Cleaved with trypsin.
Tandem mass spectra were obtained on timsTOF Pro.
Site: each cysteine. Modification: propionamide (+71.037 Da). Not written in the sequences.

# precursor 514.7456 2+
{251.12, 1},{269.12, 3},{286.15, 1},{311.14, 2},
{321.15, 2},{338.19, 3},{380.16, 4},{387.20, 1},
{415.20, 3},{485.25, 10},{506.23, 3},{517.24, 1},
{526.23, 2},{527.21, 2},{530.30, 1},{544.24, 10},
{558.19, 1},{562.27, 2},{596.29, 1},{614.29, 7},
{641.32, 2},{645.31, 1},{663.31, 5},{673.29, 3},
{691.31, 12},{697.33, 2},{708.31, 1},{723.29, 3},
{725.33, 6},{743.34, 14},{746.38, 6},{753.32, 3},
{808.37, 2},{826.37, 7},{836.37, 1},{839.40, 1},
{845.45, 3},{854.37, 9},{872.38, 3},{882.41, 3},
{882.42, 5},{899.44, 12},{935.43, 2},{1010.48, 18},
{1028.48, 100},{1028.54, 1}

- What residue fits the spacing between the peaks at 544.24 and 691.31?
  Delta = 147.07; match: phenylalanine (F) (residue mass 147.07).

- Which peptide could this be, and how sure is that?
  EREEFYR, probability 0.99

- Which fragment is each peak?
  269.12 = b2-NH3, 286.15 = b2, 321.15 = y2-NH3, 338.19 = y2, 387.20 = a3, 415.20 = b3, 485.25 = y3, 506.23 = precursor-NH3²⁺, 526.23 = b4-H2O, 527.21 = b4-NH3, 544.24 = b4, 562.27 = int. REEF, 596.29 = y4-H2O, 614.29 = y4, 663.31 = a5, 673.29 = b5-H2O, 691.31 = b5, 725.33 = y5-H2O, 743.34 = y5, 836.37 = b6-H2O, 854.37 = b6, 882.41 = y6-NH3, 899.44 = y6, 1028.48 = precursor